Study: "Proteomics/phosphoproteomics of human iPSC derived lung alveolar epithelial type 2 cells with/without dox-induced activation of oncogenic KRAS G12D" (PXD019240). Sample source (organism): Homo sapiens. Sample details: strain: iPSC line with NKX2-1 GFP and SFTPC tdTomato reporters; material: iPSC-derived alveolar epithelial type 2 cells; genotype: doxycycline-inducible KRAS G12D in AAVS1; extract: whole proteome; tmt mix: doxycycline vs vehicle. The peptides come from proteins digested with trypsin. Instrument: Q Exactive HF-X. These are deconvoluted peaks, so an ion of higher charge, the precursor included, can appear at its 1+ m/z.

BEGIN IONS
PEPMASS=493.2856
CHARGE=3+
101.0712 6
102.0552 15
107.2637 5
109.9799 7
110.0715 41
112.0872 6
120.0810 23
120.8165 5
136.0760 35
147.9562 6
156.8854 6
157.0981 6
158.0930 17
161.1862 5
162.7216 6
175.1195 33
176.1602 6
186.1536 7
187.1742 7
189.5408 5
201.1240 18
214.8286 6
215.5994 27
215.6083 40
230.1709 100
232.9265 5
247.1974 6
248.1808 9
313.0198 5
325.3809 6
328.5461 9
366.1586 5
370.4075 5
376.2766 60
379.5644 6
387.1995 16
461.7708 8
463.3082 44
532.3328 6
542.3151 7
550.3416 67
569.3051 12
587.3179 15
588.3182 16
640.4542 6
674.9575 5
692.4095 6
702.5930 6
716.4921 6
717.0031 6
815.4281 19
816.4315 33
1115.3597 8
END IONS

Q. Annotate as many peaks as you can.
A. 230.1709 = intact tag | 550.3416 = y3 | 376.2766 = y1 | 463.3082 = y2 | 815.4281 = b7 | 387.1995 = b3 | 587.3179 = b5 | 102.0552 = imm(E) | 569.3051 = b5-H2O | 532.3328 = y3-H2O | 112.0872 = imm(R-NH3)

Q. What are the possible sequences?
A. RTELSIDISSK(tmt)
P(correct): 0.99

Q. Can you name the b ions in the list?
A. b3, b5 and b7.

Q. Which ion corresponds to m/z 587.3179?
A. The signal at m/z 587.3179 corresponds to b5, namely the first 5 residues (RTELS), charge 1+.